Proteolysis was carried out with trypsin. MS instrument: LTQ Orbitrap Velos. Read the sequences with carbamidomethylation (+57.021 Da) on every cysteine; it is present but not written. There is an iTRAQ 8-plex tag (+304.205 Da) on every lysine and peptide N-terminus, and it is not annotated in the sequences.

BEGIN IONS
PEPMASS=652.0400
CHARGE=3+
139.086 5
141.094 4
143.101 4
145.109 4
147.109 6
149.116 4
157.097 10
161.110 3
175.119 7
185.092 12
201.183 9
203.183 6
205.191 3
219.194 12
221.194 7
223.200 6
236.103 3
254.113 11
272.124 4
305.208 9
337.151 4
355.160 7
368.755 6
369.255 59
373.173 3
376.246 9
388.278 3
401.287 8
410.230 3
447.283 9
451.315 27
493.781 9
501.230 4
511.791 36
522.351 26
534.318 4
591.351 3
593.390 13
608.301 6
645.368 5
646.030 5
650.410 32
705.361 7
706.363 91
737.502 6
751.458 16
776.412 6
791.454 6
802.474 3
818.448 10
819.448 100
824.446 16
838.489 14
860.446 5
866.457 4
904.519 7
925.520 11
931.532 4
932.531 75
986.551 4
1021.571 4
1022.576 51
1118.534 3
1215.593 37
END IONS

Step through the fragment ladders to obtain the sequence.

Neutral mass 1953.098 Da (precursor m/z 652.0400, 3+).

y series, reading in from the C-terminus, initial value water plus a proton (19.018):
y1 451.315: +432.297 = K(+304.21)
y2 522.351: +71.036 = A
y3 593.390: +71.039 = A
y4 650.410: +57.020 = G
y5 751.458: +101.048 = T
y6 838.489: +87.031 = S
y7 925.520: +87.031 = S
y8 1022.576: +97.056 = P
Spacing between the final y ion and MH+: 931.53 = a gap that this step does not resolve

b series, N-terminal end first, starting from the mass of a proton (1.007):
b1 376.246: +375.239 = A with the terminal +304.21
b2 447.283: +71.037 = A
b3 534.318: +87.035 = S
b5 706.363: +172.045 = possibly D + G
b6 819.448: +113.085 = L/I
b7 932.531: +113.083 = L/I

Combined: AAS{172.045}LLPSSTGAAK. These steps give only the mass of each gap. L = Leu or Ile.

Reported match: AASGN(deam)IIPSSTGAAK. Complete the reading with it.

172.045 Da is GN(deam), whose residues add up to 172.048.
The whole peptide comes to 1953.099 Da, against 1953.098 measured.

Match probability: 0.98
Fragment ions: y1 +K at 451.315, y2 +A at 522.351, y3 +A at 593.390, y4 +G at 650.410, y5 +T at 751.458, y6 +S at 838.489, y7 +S at 925.520, y8 +P at 1022.576, y8++ at 511.791, b1 +A at 376.246, b2 +A at 447.283, b3 +S at 534.318, b5 +GN(deam) at 706.363, b6 +I at 819.448, b7 +I at 932.531, a6 at 791.454, precursor-H2O+++ at 646.030, int. PS-CO at 157.097, int. PS at 185.092, int. PSS-H2O at 254.113, int. PSS at 272.124, int. SGN(deam)I at 373.173, int. PSSTGA at 501.230